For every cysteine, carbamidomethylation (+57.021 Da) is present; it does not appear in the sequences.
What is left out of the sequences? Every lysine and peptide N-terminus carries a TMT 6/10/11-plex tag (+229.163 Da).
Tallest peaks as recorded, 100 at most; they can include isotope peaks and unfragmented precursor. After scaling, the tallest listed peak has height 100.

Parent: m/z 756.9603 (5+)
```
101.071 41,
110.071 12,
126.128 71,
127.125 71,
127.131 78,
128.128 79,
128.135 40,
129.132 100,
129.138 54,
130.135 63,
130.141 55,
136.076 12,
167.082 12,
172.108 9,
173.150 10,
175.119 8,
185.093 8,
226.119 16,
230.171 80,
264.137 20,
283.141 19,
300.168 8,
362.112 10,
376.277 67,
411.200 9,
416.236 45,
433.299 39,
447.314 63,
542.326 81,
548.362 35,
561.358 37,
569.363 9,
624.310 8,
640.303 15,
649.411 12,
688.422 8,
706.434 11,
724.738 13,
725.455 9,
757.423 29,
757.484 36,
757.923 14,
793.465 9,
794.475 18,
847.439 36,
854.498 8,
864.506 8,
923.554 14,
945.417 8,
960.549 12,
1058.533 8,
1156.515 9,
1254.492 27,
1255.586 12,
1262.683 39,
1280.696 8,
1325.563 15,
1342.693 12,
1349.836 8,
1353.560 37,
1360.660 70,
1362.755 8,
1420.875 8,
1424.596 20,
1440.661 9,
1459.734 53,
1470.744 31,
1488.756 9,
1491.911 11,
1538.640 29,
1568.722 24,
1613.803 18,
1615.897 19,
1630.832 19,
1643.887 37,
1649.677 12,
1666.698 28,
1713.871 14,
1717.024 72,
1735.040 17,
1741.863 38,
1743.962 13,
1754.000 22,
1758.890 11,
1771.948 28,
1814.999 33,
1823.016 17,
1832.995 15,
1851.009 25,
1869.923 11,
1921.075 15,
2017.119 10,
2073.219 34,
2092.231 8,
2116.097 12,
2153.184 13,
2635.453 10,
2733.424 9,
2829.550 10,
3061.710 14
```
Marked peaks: 376.277 is y1 +K, 447.314 is y2 +A, 548.362 is y3 +T, 649.411 is y4 +T, 706.434 is y5 +G, 793.465 is y6 +S, 864.506 is y7 +A, 1754.000 is y14, 416.236 is b2 +AD, 1254.492 is b8, 1353.560 is b9 +V, 1424.596 is b10 +A, 1538.640 is b11 +N, 1666.698 is b12 +Q, 688.422 is y5-H2O, 1823.016 is y15-H3PO4, 2017.119 is y17-H3PO4, 945.417 is b6-H3PO4, 1156.515 is b8-H3PO4, 1255.586 is b9-H3PO4, 1440.661 is b11-H3PO4, 1568.722 is b12-H3PO4, 1649.677 is b12-NH3, 1325.563 is a9, 362.112 is PPS(ph) internal, 411.200 is ANQP internal, 569.363 is PGGK internal, 624.310 is PNVANQ internal, 101.071 is immonium Q, 110.071 is immonium H, 136.076 is immonium Y, 230.171 is cleaved tag, 126.128 is reporter ion, 127.125 is reporter ion, 127.131 is reporter ion, 128.128 is reporter ion, 128.135 is reporter ion, 129.132 is reporter ion, 129.138 is reporter ion, 130.135 is reporter ion, 130.141 is reporter ion
Call: ADHRS(ph)S(ph)PNVANQPPS(ph)PGGKSAYASGTTAK (low, 60%) / ADHRS(ph)S(ph)PNVANQPPSPGGKS(ph)AYASGTTAK (very low, 5%) / none of these (very low, 35%)
The doubt is over which residue is modified.
Precursor neutral mass: 3779.765 Da

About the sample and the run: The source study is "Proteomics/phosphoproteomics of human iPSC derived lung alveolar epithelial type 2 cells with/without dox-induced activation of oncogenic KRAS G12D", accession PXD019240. Sampled organism(s): Homo sapiens. Experimental condition: strain: iPSC line with NKX2-1 GFP and SFTPC tdTomato reporters; material: iPSC-derived alveolar epithelial type 2 cells; genotype: doxycycline-inducible KRAS G12D in AAVS1; extract: phosphopeptide enrichment; tmt mix: doxycycline vs vehicle. Enzyme: trypsin. Source instrument: Q Exactive HF-X. Peaks come from MaxQuant's processed lists, in which most multiply charged fragments are given as 1+.